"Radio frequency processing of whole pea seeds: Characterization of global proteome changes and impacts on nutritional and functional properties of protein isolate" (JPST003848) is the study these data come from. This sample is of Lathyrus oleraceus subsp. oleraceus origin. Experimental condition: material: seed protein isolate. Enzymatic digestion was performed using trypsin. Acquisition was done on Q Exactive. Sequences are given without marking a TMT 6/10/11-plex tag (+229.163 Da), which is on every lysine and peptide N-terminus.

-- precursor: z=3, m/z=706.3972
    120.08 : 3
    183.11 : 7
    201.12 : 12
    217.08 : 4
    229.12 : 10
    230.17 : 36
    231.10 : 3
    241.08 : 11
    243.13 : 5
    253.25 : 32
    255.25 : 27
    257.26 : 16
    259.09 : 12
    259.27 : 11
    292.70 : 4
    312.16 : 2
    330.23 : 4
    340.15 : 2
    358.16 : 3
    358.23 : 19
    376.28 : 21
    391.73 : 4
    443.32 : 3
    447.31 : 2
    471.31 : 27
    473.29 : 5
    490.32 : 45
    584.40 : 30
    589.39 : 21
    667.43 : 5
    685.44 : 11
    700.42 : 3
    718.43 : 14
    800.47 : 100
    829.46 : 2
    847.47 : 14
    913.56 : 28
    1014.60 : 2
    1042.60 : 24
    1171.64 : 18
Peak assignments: 376.28 -> y1 +K | 490.32 -> y2 +N | 589.39 -> y3 +V | 718.43 -> y4 +E | 847.47 -> y5 +E | 358.23 -> b1 +Q | 471.31 -> b2 +L | 584.40 -> b3 +L | 685.44 -> b4 +T | 800.47 -> b5 +D | 913.56 -> b6 +L | 1042.60 -> b7 +E | 1171.64 -> b8 +E | 473.29 -> y2-NH3 | 700.42 -> y4-H2O | 829.46 -> y5-H2O | 667.43 -> b4-H2O | 330.23 -> a1 | 443.32 -> a2 | 1014.60 -> a7 | 201.12 -> int. DL-CO | 217.08 -> int. TD | 229.12 -> int. DL | 231.10 -> int. EE-CO | 241.08 -> int. EE-H2O | 243.13 -> int. LE | 259.09 -> int. EE | 340.15 -> int. DLE-H2O | 358.16 -> int. DLE | 230.17 -> cleaved tag
Top hit: QLLTDLEEVEEVNK (0.99)
Mods: only the fixed ones
Precursor error: +1.3 ppm
Backbone bonds with an ion: 13 of 13
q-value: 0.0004
Measured neutral mass: 2116.170 Da
Residues whose order the peaks leave open: none